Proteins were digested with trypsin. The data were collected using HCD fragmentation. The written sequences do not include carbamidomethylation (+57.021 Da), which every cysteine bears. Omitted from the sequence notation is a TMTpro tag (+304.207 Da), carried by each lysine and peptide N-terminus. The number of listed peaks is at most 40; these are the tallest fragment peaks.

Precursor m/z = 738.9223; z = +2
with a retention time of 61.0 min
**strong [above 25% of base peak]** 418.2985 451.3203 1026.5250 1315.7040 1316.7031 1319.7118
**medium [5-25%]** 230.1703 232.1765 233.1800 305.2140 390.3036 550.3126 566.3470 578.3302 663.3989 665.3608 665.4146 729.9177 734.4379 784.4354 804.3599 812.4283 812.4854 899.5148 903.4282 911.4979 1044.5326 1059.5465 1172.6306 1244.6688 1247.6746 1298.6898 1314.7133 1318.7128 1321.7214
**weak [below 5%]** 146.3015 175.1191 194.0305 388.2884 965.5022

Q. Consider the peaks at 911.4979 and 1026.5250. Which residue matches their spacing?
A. Gap: 115.0271 | Match: aspartate (D) | Residue mass: 115.0269

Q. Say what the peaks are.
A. 451.32 y1, 566.35 y2, 665.41 y3, 812.49 y4, 899.51 y5, 1059.55 y6, 418.30 b1, 578.33 b2, 665.36 b3, 812.43 b4, 911.50 b5, 1026.53 b6, 390.30 a1, 784.44 a4, 729.92 precursor-H2O^2+, 305.21 whole tag

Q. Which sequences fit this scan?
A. {"LCSFVDK": "near certain"}

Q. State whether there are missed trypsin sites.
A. There are none.

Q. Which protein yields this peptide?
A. Serine/threonine-protein kinase MRCK beta (Cdc42bpb, Q7TT50), residues 783 to 789.